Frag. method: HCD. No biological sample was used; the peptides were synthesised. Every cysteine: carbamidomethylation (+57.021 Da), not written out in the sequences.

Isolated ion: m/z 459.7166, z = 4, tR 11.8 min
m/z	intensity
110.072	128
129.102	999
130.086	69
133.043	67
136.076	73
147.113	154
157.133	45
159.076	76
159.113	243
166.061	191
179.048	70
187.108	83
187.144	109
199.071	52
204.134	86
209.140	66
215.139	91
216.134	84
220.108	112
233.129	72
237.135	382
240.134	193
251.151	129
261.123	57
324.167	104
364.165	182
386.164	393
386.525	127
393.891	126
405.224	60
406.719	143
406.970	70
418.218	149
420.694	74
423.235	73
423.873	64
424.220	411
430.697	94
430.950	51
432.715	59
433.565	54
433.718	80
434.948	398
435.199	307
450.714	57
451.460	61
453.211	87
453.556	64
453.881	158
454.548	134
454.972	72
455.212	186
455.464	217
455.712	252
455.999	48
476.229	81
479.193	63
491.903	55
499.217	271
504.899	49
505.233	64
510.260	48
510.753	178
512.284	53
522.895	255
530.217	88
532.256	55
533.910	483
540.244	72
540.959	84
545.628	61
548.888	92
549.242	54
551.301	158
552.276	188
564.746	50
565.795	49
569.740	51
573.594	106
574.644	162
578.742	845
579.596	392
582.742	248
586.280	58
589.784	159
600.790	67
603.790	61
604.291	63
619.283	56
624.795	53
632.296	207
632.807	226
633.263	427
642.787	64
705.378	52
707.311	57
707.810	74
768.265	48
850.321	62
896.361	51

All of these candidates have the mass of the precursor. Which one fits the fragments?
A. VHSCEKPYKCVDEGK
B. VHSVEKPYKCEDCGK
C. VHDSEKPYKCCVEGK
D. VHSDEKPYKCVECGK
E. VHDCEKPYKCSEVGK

B; VHSVEKPYKCEDCGK.

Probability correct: 0.99
Ion assignments: 147.113 y1, 204.134 y2, 364.165 y3, 479.193 y4, 768.265 y6, 896.361 y7, 530.217 y8++, 578.742 y9++, 386.164 y9+++, 642.787 y10++, 707.311 y11++, 504.899 y12+++, 533.910 y13+++, 579.596 y14+++, 434.948 y14++++, 237.135 b2, 324.167 b3, 423.235 b4, 552.276 b5, 129.102 y1-H2O, 130.086 y1-NH3, 187.108 y2-NH3, 569.740 y9-H2O++, 405.224 b4-H2O, 209.140 a2, 455.212 precursor-H2O++++, 455.464 precursor-NH3++++, 453.211 int HSVE, 110.072 imm H, 133.043 imm C(cam), 136.076 imm Y, 435.199 y14++++ isotope, 455.712 precursor-NH3++++ isotope, 505.233 y12+++ isotope, 707.810 y11++ isotope